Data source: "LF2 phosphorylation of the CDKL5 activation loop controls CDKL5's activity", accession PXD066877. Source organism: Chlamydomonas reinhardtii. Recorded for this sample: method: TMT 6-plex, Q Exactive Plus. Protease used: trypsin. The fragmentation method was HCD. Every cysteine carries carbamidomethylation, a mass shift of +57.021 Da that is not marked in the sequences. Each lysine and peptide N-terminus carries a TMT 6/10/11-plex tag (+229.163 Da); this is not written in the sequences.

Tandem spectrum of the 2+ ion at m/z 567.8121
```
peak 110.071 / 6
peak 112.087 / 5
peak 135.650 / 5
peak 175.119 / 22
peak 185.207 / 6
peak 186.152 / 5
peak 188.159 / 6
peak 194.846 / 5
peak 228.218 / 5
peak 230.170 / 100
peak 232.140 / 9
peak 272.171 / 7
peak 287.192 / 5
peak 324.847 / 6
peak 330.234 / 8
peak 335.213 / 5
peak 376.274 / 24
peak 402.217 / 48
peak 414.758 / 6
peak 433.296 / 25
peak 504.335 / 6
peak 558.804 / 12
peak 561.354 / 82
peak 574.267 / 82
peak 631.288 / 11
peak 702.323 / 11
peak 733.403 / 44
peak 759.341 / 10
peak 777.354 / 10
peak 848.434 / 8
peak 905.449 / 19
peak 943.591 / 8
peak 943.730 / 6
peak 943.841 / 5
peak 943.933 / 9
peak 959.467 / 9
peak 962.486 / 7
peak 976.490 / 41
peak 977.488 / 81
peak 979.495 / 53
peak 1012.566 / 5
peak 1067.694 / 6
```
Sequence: GDGDGAGK (confidence 0.99)
Elemental formula: C41[13C]8H81N11[15N]2O17 | Precursor error: +1.2 ppm | Cleavages seen: 6 of 7 | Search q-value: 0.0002 | Source protein: PAS domain-containing protein (CHLRE_05g233650v5, A0A2K3DRY5) | Residues: 1359-1366 | Species: Chlamydomonas reinhardtii | Observed mass: 1133.610 Da | Order taken from the database: G3-D4
Fragment ions: 230.170: intact tag; 561.354: y_4; 574.267: b_4; 402.217: b_2; 733.403: y_6; 433.296: y_2; 376.274: y_1; 558.804: parent-H2O++; 702.323: b_6; 631.288: b_5; 759.341: b_7; 848.434: y_7; 504.335: y_3; 287.192: b_1